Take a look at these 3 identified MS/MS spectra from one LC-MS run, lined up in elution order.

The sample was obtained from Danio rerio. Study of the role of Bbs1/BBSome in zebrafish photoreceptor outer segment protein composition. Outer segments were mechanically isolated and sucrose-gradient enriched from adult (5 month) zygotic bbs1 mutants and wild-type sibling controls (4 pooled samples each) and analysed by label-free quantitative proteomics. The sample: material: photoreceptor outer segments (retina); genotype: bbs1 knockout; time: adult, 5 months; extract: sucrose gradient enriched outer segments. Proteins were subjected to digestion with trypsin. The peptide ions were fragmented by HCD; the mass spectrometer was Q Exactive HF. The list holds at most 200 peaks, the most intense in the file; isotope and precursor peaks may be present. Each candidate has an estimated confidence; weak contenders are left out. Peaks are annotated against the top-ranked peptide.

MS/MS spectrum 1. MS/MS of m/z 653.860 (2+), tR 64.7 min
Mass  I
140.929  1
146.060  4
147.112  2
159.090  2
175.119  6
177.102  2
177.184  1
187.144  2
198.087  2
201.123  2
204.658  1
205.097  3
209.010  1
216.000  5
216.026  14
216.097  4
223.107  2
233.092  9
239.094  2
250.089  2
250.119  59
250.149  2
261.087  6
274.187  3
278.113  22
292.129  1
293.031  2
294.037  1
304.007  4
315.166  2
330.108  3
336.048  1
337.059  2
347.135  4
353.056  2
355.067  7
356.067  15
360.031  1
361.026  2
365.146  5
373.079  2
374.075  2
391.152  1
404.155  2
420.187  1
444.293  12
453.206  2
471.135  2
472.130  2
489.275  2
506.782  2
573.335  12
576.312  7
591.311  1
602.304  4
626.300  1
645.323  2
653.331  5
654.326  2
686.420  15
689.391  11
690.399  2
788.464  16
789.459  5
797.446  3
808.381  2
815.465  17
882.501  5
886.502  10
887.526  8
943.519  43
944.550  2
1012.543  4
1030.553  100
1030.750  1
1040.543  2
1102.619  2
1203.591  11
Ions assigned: 175.119 is y1 | 177.102 is a2 | 205.097 is b2 | 292.129 is b3 | 420.187 is b4 | 489.275 is y4 | 576.312 is y5 | 689.391 is y6 | 690.399 is y6 13C | 788.464 is y7 | 887.526 is y8 | 1102.619 is y10
Best hit: GFSQVVISSNLR [probable]
Intensity explained: 11%
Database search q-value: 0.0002
Order taken from the database: G1-F2, S9-L11
Probable co-eluting peptide: NYSGAELEGLVR, 2+, precursor 654.33. Ions: 274.187 is y2 | 278.113 is b2 | 365.146 is b3 | 444.293 is y4 | 573.335 is y5 | 686.420 is y6 | 815.465 is y7 | 886.502 is y8 | 943.519 is y9 | 1030.553 is y10

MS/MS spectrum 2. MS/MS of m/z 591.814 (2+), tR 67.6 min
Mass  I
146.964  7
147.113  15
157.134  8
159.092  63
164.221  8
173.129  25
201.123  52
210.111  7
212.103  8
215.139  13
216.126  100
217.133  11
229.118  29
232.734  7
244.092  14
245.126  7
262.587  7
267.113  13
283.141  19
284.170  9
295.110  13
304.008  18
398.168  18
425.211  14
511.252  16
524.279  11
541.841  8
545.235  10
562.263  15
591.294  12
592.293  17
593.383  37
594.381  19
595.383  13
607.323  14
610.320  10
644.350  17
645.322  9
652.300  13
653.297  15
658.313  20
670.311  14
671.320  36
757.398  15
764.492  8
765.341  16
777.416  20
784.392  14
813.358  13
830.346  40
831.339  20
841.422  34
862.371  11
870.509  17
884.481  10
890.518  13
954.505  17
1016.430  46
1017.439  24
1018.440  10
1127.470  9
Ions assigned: 201.123 is a2 | 229.118 is b2 | 425.211 is y3 | 524.279 is y4 | 607.323 is y5-CH4SO | 653.297 is y5-H2O | 671.320 is y5 | 784.392 is y6 | 841.422 is y7 | 954.505 is y8
Best hit: EVLGIM(ox)VSYR [confident]
Intensity explained: 21%
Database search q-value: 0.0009
Order taken from the database: E1-V2, S8-R10

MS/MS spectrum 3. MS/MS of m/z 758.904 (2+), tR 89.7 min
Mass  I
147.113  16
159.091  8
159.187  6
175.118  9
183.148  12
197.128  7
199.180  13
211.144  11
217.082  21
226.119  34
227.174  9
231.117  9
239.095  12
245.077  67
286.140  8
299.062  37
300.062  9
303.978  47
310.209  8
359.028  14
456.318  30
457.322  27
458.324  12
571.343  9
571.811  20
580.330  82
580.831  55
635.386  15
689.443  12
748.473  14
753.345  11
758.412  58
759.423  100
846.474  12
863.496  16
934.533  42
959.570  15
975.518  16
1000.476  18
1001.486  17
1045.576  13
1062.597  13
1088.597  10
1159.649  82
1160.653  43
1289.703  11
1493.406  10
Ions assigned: 175.118 is y1 | 183.148 is internal LP-CO | 199.180 is internal IL-CO | 211.144 is internal LP | 217.082 is a2 | 226.119 is internal PQ | 227.174 is internal IL | 245.077 is b2 | 571.811 is y10-NH3^2 | 580.330 is y10^2 | 580.831 is y10^2 13C | 635.386 is y5 | 748.473 is y6 | 846.474 is y7-NH3 | 863.496 is y7 | 934.533 is y8 | 1045.576 is y9-NH3 | 1062.597 is y9 | 1159.649 is y10 | 1160.653 is y10 13C
Best hit: DELPQADLYILAR [confident]
Intensity explained: 52%
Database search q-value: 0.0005
Order taken from the database: D1-E2, Y9-A12